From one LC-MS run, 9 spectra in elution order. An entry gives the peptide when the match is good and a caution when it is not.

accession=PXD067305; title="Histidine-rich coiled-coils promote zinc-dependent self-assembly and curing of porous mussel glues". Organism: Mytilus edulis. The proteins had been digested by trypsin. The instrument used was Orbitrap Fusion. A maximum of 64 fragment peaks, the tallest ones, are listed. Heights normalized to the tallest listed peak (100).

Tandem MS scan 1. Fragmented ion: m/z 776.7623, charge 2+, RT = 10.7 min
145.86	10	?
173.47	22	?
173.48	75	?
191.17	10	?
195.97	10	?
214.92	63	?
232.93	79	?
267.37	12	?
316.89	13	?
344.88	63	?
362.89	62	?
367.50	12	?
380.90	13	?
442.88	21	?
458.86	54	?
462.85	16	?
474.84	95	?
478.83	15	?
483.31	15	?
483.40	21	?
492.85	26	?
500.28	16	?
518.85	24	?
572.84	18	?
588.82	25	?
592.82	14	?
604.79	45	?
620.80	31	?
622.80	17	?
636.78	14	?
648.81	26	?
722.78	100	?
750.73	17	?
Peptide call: no reliable match

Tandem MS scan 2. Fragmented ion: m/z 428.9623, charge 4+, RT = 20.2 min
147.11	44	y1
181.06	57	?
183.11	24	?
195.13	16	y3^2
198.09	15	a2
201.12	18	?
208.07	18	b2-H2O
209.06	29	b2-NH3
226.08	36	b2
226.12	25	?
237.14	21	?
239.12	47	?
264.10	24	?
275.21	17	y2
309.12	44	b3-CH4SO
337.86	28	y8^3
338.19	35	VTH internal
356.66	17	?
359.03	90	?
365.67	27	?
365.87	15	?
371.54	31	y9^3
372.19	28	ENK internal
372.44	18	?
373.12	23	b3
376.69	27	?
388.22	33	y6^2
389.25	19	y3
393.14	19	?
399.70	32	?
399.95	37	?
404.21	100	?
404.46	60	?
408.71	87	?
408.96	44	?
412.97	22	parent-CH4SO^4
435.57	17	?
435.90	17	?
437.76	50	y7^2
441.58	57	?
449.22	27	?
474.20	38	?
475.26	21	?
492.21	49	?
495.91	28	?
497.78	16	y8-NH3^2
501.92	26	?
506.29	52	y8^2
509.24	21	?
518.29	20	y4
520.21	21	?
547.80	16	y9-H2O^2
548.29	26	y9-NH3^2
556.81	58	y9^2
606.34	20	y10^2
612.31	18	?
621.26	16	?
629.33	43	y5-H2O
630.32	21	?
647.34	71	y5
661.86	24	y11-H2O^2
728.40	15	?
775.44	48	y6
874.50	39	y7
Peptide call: [Gln->pyro-Glu]-QNM[Oxidation]EVTHVKEENKK, 0.99
Modifications: cyclisation to pyroglutamate on the N-terminus and oxidation on M3
Calculated mass: 1711.8199 Da
Error: +0.1 ppm
Explained intensity: 44%
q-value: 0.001
Residues whose order the peaks leave open: Q1-N2

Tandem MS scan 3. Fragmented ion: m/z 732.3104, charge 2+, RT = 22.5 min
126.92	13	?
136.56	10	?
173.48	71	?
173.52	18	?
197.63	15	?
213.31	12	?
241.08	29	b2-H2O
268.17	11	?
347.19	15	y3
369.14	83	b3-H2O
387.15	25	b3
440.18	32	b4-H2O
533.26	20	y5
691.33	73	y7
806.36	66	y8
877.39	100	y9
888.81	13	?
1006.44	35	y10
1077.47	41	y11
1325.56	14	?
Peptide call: EEQAEADGTADAEK, 0.99
Modifications: none
Calculated mass: 1462.6060 Da
Error: +0.2 ppm
Explained intensity: 75%
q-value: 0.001
Residues whose order the peaks leave open: E1-Q3, G8-T9, A10-D11, A12-K14

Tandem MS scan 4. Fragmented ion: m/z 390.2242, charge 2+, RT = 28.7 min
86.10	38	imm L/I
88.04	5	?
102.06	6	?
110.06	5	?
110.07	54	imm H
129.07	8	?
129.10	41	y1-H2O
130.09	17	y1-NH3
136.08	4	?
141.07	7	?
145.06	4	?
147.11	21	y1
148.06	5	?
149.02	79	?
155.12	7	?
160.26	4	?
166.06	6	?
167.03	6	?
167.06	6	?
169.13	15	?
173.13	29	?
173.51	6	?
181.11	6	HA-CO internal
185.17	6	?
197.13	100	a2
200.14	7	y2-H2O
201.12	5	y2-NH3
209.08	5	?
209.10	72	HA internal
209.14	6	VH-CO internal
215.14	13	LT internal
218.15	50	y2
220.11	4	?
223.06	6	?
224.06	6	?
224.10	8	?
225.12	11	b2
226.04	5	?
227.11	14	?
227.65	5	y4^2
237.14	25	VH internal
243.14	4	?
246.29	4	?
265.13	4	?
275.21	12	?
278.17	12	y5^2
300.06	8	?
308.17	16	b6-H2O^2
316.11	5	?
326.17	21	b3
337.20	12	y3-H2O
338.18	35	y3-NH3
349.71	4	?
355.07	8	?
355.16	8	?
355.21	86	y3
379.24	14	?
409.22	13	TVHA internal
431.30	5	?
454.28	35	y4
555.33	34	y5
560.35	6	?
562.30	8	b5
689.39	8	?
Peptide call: [Gln->pyro-Glu]-QLTVHAK, 0.75

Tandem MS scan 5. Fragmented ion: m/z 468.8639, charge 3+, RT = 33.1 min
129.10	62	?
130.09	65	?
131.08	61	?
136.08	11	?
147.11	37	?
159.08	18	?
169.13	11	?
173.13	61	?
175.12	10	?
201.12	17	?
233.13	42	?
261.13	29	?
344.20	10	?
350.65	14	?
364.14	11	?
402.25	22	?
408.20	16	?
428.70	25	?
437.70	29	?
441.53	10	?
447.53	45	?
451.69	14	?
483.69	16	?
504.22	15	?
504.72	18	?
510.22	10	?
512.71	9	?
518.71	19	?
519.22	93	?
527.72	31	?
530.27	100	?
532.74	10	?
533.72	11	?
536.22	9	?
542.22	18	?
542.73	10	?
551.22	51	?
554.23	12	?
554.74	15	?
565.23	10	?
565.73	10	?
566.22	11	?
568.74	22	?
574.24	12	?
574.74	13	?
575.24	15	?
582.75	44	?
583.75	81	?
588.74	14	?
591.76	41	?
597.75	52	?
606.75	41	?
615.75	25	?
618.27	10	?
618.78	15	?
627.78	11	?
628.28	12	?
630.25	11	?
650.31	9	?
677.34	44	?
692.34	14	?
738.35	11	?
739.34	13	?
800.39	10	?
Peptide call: none found

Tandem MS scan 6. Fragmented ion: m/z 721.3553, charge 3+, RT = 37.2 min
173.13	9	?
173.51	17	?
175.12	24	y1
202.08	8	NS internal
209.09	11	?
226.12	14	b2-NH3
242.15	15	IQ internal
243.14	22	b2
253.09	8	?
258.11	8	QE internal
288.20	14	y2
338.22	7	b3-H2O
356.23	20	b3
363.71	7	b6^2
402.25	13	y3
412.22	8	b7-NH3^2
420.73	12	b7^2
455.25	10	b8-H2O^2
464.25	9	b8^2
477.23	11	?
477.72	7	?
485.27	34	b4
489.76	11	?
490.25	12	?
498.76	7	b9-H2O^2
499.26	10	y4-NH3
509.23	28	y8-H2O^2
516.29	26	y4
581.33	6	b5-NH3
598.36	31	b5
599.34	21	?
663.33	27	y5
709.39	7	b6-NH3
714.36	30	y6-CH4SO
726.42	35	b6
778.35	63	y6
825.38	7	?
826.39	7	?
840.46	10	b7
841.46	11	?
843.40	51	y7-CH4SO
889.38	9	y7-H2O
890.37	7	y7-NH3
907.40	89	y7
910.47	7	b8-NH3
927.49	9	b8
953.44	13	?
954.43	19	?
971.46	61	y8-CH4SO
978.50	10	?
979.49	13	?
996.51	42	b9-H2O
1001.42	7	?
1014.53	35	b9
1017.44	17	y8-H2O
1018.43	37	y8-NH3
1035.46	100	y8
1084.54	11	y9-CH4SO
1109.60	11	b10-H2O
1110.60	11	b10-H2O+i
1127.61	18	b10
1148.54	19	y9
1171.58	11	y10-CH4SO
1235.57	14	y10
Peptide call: NKLEIQNSSIQEDM[Oxidation]NNLR, 0.99
Modifications: oxidation on M14
Calculated mass: 2161.0433 Da
Error: +0.3 ppm
Explained intensity: 85%
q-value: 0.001
Residues whose order the peaks leave open: N1-K2

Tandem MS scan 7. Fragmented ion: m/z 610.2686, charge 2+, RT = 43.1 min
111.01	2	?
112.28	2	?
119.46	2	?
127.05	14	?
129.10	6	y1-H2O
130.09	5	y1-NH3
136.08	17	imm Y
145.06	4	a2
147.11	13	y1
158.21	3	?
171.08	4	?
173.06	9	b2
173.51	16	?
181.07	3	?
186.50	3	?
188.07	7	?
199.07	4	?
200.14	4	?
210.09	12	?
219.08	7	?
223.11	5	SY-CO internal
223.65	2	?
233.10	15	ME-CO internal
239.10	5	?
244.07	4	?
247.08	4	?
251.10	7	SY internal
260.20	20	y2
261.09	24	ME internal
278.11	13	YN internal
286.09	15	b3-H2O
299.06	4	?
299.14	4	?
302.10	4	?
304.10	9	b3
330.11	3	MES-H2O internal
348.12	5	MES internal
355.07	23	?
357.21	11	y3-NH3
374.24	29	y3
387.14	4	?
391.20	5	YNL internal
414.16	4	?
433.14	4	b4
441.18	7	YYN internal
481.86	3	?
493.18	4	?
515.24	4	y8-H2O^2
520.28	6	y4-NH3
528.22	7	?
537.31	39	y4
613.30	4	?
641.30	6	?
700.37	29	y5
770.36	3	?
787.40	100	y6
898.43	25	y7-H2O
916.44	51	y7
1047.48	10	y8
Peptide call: GDMESYYNLK, 0.99
Modifications: none
Calculated mass: 1218.5227 Da
Error: -0.0 ppm
Explained intensity: 75%
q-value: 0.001
Residues whose order the peaks leave open: G1-D2

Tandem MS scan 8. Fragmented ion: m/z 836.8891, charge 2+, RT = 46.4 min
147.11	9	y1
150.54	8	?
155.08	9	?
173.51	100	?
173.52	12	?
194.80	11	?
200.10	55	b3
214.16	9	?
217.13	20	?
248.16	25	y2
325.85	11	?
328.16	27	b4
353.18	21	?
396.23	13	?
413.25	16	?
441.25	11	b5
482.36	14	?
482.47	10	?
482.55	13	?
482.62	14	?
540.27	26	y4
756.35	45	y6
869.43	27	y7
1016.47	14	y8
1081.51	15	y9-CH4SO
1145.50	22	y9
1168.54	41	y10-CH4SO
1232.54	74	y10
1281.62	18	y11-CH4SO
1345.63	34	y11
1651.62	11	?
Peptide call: GAAQLSEM[Oxidation]ISEYETK, 0.99
Modifications: oxidation on M8
Calculated mass: 1671.7662 Da
Error: -1.5 ppm
Explained intensity: 60%
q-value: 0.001
Residues whose order the peaks leave open: G1-A3, S10-E11, Y12-E13

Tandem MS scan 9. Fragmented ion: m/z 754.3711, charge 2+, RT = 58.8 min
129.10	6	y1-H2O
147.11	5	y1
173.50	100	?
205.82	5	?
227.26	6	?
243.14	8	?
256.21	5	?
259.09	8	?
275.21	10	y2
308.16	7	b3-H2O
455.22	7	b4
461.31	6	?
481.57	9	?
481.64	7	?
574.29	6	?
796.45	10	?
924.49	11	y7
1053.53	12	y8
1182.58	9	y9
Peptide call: [Gln->pyro-Glu]-QTLEEEMEFLKK, 0.90
Modifications: cyclisation to pyroglutamate on the N-terminus
Calculated mass: 1506.7276 Da
Error: +0.0 ppm
Explained intensity: 28%
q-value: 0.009
Residues whose order the peaks leave open: Q1-L3, E6-L10